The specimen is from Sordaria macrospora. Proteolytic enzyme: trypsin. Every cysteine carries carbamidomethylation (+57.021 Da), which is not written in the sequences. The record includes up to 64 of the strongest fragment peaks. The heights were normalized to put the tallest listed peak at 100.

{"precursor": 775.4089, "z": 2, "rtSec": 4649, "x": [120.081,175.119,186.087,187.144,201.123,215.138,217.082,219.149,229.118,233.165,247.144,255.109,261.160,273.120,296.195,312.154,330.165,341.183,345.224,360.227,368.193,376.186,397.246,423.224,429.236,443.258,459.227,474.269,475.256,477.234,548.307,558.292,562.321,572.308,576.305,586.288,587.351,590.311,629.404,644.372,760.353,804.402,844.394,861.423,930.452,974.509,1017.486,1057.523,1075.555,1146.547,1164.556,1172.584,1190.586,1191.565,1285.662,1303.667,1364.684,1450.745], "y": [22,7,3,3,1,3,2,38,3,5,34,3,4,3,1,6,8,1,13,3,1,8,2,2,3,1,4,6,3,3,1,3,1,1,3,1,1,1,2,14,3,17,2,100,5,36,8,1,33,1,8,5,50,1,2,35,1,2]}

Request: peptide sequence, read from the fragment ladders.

The precursor appears at m/z 775.4089 with charge 2+; its neutral mass is 1548.803 Da.

For the y series, read from the C-terminus and start from water plus a proton (19.018):
y1 175.119: +156.101 = R
y3 345.224: +170.105 = a gap, perhaps A + V, or G + L/I
y4 474.269: +129.045 = E
y5 587.351: +113.082 = L/I
y6 644.372: +57.021 = G
y7 804.402: +160.030 = C(+57.02)
y8 861.423: +57.021 = G
y9 974.509: +113.086 = L/I
y10 1075.555: +101.046 = T
y11 1190.586: +115.031 = D
y12 1303.667: +113.081 = L/I
y13 1450.745: +147.078 = F
Beyond the last y ion, up to the whole peptide (MH+): 99.07 = V

In the b series, reading runs from the N-terminus and begins at a proton (1.007):
b2 247.144: +246.137 = a gap, perhaps F + V
b3 360.227: +113.083 = L/I
b4 475.256: +115.029 = D
b5 576.305: +101.049 = T

The steps fix VFLDTLGCGLE[170.105 Da]R, where a mass stands for residues that they leave open. L stands for leucine or isoleucine, which have the same mass.

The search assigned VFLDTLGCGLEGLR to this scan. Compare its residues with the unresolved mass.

170.105 Da is GL, whose residues add up to 170.106.
Total: 1548.797 Da calculated, 1548.803 Da from the precursor.

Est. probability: 0.99
What each peak is:
  120.081 imm. F
  175.119 y_1
  187.144 int. TL-CO
  201.123 int. LD-CO
  215.138 int. TL
  217.082 int. DT
  219.149 a_2
  229.118 int. LD
  233.165 int. FL-CO
  247.144 b_2
  261.160 int. FL
  312.154 int. LDT-H2O
  330.165 int. LDT
  345.224 y_3
  360.227 b_3
  376.186 int. FLD
  474.269 y_4
  475.256 b_4
  477.234 int. FLDT
  548.307 a_5
  558.292 b_5-H2O
  576.305 b_5
  587.351 y_5
  644.372 y_6
  804.402 y_7
  844.394 y_8-NH3
  861.423 y_8
  974.509 y_9
  1075.555 y_10
  1190.586 y_11
  1285.662 y_12-H2O
  1303.667 y_12
  1450.745 y_13